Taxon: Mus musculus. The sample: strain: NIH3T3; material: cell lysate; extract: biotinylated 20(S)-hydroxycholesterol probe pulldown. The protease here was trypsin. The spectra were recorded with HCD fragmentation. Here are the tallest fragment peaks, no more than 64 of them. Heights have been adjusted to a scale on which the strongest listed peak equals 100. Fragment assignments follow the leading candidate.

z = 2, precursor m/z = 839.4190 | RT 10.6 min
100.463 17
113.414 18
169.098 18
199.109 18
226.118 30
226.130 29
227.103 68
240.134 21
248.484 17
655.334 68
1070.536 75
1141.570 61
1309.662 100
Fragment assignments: 1309.66 y16, 1070.54 y13, 227.10 internal PE, 655.33 y16²⁺, 1141.57 y14, 240.13 b3, 199.11 internal PE-CO, 169.10 internal AP
Best hit: AAPEPAAGGGGAAAQAPSAR
Estimated confidence: 0.60
Observed mass: 1676.823 Da